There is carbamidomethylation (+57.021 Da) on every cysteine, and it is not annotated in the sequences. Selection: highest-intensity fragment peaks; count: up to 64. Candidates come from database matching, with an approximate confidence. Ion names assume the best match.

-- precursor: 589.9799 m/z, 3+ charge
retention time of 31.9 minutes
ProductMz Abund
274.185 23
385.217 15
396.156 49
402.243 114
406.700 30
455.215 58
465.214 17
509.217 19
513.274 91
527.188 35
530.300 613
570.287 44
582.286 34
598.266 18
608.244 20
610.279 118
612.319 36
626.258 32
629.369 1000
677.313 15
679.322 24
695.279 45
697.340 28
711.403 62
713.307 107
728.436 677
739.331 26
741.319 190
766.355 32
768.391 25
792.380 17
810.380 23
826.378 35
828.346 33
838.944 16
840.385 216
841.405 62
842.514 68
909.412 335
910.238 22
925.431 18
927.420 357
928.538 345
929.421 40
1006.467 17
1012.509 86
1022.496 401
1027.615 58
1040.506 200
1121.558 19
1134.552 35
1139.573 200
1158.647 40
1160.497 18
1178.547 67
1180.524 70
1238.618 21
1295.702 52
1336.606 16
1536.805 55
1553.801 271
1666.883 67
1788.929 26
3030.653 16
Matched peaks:
y2: 274.19
y3-NH3: 385.22
y3: 402.24
b4-H2O: 455.22
y4-NH3: 513.27
internal EEHM: 527.19
y4: 530.30
b10++: 570.29
a5: 582.29
b5: 610.28
y5: 629.37
y6-NH3: 711.40
y6: 728.44
b6: 741.32
y13-H2O++: 768.39
b7: 840.39
b8-H2O: 909.41
b8: 927.42
a9: 1012.51
b9-H2O: 1022.50
y9: 1027.62
b9: 1040.51
b10-H2O: 1121.56
b10: 1139.57
y13: 1553.80
y14: 1666.88
What it could be:
* TLEEHMVSIVVQQVR	0.99
Modified residues: none; Molecular formula: C76H130N22O24S; Theoretical neutral mass: 1766.9349 Da; Backbone bonds with an ion: 11 of 14; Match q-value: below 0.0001; From protein: Uncharacterized protein (PDIGIT_LOCUS7175, A0A9W4UFV2); Position in protein: 242-256; Stretches of unproven order: E3-H5, V14-R15

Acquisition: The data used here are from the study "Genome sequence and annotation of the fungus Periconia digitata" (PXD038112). Biological source: Periconia digitata. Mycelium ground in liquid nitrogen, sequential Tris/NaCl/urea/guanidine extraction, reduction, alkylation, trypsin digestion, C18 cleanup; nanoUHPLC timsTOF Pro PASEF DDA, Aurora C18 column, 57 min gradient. Enzyme used for proteolysis: trypsin. The instrument in this experiment was timsTOF Pro.